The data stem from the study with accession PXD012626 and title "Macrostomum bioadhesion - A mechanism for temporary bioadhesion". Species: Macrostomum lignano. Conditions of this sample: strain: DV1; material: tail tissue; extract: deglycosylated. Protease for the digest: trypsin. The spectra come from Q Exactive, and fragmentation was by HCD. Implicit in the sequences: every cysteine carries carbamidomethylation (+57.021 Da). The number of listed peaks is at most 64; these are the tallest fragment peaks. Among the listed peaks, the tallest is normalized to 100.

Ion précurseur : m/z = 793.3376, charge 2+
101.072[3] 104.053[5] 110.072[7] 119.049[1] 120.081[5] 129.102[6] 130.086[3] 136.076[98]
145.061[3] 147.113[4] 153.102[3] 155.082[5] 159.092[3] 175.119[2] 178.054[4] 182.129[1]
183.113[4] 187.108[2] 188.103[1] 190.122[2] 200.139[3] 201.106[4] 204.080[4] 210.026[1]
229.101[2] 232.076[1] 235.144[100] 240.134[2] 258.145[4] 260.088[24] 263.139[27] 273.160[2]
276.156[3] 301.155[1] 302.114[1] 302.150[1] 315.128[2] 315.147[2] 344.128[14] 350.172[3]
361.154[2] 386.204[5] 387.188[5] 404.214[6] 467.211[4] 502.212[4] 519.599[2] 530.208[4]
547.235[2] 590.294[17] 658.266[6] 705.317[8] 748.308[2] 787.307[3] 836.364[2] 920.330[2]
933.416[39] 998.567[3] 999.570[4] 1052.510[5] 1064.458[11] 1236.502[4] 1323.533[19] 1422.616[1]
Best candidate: YVSGDMPMDWQEK
Probability: 99%
Not ruled out: none
Mods: none | Formula: C69H100N16O23S2 | Monoisotopic mass: 1584.6589 Da | Mass error: +1.1 ppm | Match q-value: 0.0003 | Observed mass: 1584.661 Da
Peak identities: 101.072 imm. Q, 104.053 imm. M, 129.102 y_1-H2O, 130.086 y_1-NH3, 136.076 imm. Y, 145.061 SG internal, 147.113 y_1, 159.092 imm. W, 187.108 VS internal, 201.106 MP-CO internal, 229.101 MP internal, 235.144 a_2, 258.145 y_2-H2O, 260.088 SGD internal, 263.139 b_2, 276.156 y_2, 302.114 DW internal, 315.147 WQ internal, 344.128 DMP internal, 350.172 b_3, 386.204 y_3-H2O, 387.188 y_3-NH3, 404.214 y_3, 467.211 y_7²⁺, 530.208 PMDW internal, 590.294 y_4, 658.266 PMDWQ internal, 705.317 y_5, 787.307 PMDWQE internal, 836.364 y_6, 933.416 y_7, 1064.458 y_8, 1236.502 y_10, 1323.533 y_11, 1422.616 y_12